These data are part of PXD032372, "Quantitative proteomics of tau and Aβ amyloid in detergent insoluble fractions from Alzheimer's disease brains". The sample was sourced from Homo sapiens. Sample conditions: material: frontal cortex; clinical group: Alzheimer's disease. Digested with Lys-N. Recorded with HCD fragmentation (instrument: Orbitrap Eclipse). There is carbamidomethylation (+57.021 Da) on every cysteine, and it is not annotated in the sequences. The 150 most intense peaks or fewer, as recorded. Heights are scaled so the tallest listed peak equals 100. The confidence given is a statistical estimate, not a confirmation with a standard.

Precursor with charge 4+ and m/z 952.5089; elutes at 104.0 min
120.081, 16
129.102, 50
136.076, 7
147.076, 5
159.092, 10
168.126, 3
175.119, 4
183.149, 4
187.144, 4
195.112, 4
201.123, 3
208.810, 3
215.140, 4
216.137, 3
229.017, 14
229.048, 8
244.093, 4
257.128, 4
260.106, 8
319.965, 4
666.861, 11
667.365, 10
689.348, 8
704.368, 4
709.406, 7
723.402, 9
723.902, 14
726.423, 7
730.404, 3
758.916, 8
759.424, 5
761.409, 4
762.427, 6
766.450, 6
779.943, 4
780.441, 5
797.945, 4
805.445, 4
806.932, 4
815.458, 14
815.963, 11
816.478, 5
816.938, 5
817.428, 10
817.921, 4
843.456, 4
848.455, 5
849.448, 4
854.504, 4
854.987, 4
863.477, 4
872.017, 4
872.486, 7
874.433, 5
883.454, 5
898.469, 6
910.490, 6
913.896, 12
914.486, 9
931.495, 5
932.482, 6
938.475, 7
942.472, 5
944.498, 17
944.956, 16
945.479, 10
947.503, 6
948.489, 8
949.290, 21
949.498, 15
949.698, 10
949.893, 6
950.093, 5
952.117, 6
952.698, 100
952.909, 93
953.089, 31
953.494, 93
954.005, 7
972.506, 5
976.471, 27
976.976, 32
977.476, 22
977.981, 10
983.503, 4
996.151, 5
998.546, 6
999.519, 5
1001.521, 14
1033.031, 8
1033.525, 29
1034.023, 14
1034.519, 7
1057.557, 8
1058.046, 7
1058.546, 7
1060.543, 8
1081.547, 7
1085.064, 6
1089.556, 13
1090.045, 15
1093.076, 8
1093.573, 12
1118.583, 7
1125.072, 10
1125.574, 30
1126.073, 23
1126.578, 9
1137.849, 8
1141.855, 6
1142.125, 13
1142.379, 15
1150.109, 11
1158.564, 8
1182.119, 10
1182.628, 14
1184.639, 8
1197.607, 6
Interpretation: KILQDYKSLQDIIAILGM[Oxidation]DELSEEDKLTVSRAR - very likely
Modified residues: oxidation on M18; Calculated mass: 3806.0136 Da; Error: -1.9 ppm; Matched intensity: 20%; Bond coverage: 10 of 32; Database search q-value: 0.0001; Protein: ATP synthase F(1) complex subunit beta, mitochondrial (ATP5F1B, P06576); Location: 426-458; Taxon: Homo sapiens; Order not fixed by the main ion series: K1-Y6, K7-S8, L9-D11, G17-M18, E20-A32
Marked peaks: 136.076 immonium Y | 175.119 y1 | 666.861 b11++ | 667.365 b11++ 13C | 723.402 b12++ | 723.902 b12++ 13C | 761.409 b6 | 779.943 b13++ | 780.441 b13++ 13C | 815.458 b14++ | 815.963 b14++ 13C | 816.938 y14++ | 872.486 b7-NH3 | 874.433 y15++ | 944.498 y25+++ | 976.471 y17++ | 976.976 y17++ 13C | 977.476 y17++ 13C2 | 977.981 y17++ 13C3 | 1057.557 y19-CH4SO++ | 1089.556 y19++ | 1093.076 y20-CH4SO++ | 1093.573 y20-CH4SO++ 13C | 1125.072 y20++